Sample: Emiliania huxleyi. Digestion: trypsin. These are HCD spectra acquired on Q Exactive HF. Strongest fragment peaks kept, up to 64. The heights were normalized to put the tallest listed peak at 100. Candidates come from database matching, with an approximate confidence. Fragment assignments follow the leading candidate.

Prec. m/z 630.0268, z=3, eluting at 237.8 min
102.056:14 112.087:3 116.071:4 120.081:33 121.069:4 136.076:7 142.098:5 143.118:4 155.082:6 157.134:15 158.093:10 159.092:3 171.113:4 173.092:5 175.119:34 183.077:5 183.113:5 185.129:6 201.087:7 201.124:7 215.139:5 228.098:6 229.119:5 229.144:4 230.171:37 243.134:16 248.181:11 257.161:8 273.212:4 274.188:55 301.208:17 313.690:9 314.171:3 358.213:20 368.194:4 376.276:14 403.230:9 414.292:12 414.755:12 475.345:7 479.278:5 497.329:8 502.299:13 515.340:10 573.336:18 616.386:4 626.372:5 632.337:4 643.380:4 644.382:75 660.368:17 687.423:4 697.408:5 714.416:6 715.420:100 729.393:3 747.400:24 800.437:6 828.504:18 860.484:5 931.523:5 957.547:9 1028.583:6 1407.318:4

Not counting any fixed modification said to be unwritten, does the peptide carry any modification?
Yes, the peptide is modified: a TMT 6/10/11-plex tag on the N-terminus.

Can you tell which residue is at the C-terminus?
Arginine, written R.

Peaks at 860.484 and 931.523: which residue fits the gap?
The residue mass of alanine (A) is 71.037, which matches the gap of 71.039.

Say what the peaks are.
175.12: y1 +R, 274.19: y2 +V, 403.23: y3 +E, 502.30: y4 +V, 573.34: y5 +A, 660.37: y6 +S, 747.40: y7 +S, 860.48: y8 +L, 931.52: y9 +A, 301.21: b1 +[+229.1629]-A, 414.29: b2 +L, 515.34: b3 +T, 644.38: b4 +E, 715.42: b5 +A, 828.50: b6 +I, 957.55: b7 +E, 1028.58: b8 +A, 158.09: y1-NH3, 257.16: y2-NH3, 729.39: y7-H2O, 497.33: b3-H2O, 626.37: b4-H2O, 697.41: b5-H2O, 273.21: a1, 616.39: a4, 687.42: a5, 143.12: int AV-CO, 157.13: int AI-CO, 171.11: int AV, 173.09: int EA-CO, 183.08: int EA-H2O, 183.11: int LS-H2O, 185.13: int AI, 201.09: int EA, 201.12: int LS, 215.14: int LT, 229.12: int VE, 243.13: int IE, 314.17: int EAI, 102.06: immonium E, 112.09: immonium R-NH3, 230.17: intact tag

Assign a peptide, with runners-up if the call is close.
[+229.1629]-ALTEAIEALSSAVEVR
Confidence in the match: almost certain
Also possible: none

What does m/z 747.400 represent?
Identity of m/z 747.400: y7 - the last 7 residues (SSAVEVR), charge 1+.